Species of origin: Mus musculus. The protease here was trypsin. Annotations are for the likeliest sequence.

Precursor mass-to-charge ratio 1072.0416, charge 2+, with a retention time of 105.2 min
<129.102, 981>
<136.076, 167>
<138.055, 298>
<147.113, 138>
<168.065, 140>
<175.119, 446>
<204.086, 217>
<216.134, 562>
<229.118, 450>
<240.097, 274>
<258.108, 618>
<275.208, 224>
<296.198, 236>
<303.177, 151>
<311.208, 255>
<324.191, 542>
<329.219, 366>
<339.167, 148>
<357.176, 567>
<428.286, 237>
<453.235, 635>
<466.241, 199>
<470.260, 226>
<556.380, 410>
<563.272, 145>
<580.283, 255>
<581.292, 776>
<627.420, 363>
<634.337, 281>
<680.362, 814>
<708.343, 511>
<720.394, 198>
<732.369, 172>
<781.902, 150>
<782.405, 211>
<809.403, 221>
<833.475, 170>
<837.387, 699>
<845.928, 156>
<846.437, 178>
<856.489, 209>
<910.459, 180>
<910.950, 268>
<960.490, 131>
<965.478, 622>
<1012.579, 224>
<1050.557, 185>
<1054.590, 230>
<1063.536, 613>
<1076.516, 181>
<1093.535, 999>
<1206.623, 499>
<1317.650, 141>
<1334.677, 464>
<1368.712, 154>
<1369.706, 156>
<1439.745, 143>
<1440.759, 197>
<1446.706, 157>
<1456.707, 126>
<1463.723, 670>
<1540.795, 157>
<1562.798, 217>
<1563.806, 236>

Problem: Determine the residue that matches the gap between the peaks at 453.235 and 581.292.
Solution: The spacing of 128.057 matches glutamine (Q), whose residue mass is 128.059.

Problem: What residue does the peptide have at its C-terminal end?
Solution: It is arginine (R).

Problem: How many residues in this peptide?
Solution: Number of residues: 17.

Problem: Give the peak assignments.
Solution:
136.08 Y immonium
175.12 y1
229.12 int. VE
240.10 int. EQ-H2O
258.11 int. EQ
296.20 a3
303.18 y2
324.19 b3
339.17 int. VEQ-H2O
357.18 int. VEQ
453.24 b4
466.24 y3
470.26 int. LVEQ
580.28 y4
581.29 b5
680.36 b6
708.34 y5
732.37 y11++
781.90 y12++
782.41 b13++
809.40 b7
837.39 y6
845.93 y13++
846.44 y13++ isotope
910.46 y14++
965.48 y7
1050.56 b9
1063.54 prec-NH3++
1076.52 y8-NH3
1093.54 y8
1206.62 y9
1317.65 y10-NH3
1334.68 y10
1446.71 y11-NH3
1463.72 y11
1562.80 y12
1563.81 b13

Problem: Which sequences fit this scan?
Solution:
1. [-17.0265]-QLVEQVEQIQKEQNYQR, near certain

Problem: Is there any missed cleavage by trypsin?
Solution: After K11; 1 in total.

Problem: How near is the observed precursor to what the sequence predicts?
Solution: The error is -0.9 ppm, given a calculated m/z of 1072.0425.

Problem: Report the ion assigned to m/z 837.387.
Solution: At m/z 837.387: y6, corresponding to the last 6 residues (EQNYQR), charge 1+.